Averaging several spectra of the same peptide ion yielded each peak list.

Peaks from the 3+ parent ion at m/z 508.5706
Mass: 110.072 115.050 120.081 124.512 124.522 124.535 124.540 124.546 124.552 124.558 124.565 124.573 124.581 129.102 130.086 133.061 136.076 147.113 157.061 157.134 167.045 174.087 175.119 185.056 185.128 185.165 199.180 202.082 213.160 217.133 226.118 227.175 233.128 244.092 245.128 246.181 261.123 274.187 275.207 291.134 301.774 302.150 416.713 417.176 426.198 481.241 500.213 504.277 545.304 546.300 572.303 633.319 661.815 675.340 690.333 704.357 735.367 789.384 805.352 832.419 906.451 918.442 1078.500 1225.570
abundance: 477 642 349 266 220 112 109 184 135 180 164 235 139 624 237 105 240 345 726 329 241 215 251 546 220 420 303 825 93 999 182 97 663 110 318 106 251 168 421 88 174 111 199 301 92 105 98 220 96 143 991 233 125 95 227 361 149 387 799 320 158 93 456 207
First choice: SNPFGDTTAENDKK - firm, 99%
Modified residues: none
Formula: C63H98N18O26
Explained intensity: 31%
Bond coverage: 9 of 13
From protein: Putative transposon gamma-delta 80.3 kDa protein (tnpX, Q00042)
Protein positions: 9-22
Order taken from the database: S1-N2, G5-D6, N11-D12
Ions assigned: {"202.082": "b2", "129.102": "y1-H2O", "185.056": "b2-NH3", "1078.500": "y10", "275.207": "y2", "704.357": "y6", "120.081": "imm. F", "147.113": "y1", "417.176": "int. PFGD", "130.086": "y1-NH3", "633.319": "y5", "504.277": "y4", "174.087": "a2", "1225.570": "y11", "906.451": "y8", "661.815": "y12 2+", "302.150": "int. PFG"}

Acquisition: The sample material stems from Escherichia coli. Fragmented using HCD.